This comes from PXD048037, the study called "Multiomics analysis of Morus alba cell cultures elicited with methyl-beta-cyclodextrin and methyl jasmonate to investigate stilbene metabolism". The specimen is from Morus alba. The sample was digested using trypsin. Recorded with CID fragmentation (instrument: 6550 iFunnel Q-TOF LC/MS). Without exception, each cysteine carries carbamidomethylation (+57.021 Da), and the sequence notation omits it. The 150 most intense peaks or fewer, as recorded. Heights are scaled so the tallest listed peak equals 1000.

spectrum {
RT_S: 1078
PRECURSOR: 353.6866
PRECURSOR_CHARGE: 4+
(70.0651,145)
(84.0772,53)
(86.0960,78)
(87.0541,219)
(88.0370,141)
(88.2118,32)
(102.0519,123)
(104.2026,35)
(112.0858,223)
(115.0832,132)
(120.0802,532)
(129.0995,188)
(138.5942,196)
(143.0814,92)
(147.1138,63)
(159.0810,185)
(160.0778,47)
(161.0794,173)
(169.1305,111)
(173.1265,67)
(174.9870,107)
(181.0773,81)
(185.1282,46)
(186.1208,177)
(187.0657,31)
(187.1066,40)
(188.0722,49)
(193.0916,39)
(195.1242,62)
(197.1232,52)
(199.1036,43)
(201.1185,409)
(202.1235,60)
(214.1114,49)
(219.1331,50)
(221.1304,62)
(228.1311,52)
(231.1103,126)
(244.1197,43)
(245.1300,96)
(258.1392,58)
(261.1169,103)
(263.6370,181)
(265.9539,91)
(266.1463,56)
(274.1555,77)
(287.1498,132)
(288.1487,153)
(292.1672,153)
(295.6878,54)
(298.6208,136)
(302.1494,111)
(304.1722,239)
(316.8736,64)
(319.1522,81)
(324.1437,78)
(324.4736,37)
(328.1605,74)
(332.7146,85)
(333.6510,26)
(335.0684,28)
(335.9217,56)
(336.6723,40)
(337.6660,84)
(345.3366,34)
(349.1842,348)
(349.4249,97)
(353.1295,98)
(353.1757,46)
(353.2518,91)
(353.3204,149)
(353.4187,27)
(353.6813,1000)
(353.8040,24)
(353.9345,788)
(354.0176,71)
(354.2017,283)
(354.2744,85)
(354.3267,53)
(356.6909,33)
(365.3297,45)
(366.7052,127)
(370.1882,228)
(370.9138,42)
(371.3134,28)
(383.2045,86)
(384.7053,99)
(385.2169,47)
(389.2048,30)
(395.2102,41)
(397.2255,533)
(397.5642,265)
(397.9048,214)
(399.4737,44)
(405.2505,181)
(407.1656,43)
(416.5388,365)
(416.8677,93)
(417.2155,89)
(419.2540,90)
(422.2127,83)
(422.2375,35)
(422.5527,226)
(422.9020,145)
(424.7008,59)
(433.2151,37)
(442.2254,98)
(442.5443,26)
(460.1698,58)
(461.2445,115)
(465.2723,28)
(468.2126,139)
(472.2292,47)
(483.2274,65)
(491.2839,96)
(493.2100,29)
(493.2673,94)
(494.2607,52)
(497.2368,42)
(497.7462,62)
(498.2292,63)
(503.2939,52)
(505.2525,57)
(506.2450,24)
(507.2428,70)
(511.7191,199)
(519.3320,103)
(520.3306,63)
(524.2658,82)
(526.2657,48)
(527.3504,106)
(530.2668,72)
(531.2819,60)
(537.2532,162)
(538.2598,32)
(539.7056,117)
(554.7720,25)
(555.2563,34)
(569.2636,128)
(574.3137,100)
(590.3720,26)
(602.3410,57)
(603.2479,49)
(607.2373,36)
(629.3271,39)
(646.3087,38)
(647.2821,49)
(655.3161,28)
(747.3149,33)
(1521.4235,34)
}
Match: FRPENLEHNQK, 90%
Modified residues: none
Molecular formula: C61H94N20O19
Calculated mass: 1410.7004 Da
Explained intensity: 35%
Bond coverage: 10 of 10
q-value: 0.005
Measured neutral mass: 1410.717 Da
Peptide ends: one end was not made by the enzyme
Order taken from the database: none
Fragment assignments: 353.6813 precursor(4+) | 353.9345 precursor(4+) M+1 | 120.0802 Imm-F | 201.1185 b3(2+) | 349.1842 precursor-18(4+) | 304.1722 b2 | 370.1882 y9(3+) | 112.0858 Imm-R-17 | 87.0541 Imm-N | 263.6370 y4(2+) | 70.0651 Imm-P | 287.1498 b2-17 | 569.2636 b9(2+) | 384.7053 y6(2+) | 349.4249 precursor-17(4+) | 383.2045 internal-RPE | 422.2127 y10(3+) | 319.1522 y5-18(2+) | 86.0960 Imm-L/I | 328.1605 y5(2+) | 530.2668 b4 | 147.1138 y1 | 258.1392 y2-17 | 526.2657 y4 | 497.2368 y8-18(2+) | 433.2151 y7-17(2+) | 389.2048 y3 | 655.3161 y5 | 554.7720 y9(2+) | 506.2450 y8(2+)